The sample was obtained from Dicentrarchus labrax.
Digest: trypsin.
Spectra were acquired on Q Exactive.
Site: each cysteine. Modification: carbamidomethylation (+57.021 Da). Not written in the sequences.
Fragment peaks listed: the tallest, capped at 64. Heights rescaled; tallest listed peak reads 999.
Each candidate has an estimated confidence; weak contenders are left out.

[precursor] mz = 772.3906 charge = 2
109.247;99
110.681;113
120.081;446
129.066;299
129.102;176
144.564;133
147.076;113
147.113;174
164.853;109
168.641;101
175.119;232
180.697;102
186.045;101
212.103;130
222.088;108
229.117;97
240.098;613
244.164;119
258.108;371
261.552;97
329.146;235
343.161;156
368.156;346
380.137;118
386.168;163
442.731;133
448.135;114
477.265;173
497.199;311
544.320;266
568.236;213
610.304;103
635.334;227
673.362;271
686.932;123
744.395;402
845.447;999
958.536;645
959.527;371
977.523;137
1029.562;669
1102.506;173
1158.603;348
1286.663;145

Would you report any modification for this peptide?
No reportable modification.

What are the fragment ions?
y1 (175.119), y4 (544.320), y5 (673.362), y6 (744.395), y7 (845.447), y8 (958.536), y9 (1029.562), y10 (1158.603), y11 (1286.663), b2 (258.108), b3 (386.168), y11-17^2 (635.334), b2-18 (240.098), b3-18 (368.156), b4-18 (497.199), b5-18 (568.236), internal QEA (329.146)

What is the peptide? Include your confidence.
EQQEALTAELQQR
Assignment confidence: 99%

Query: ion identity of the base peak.
mz=845.447; ion=y7; description=the last 7 residues (TAELQQR), charge 1+

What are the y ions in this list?
y1, y4, y5, y6, y7, y8, y9, y10 and y11.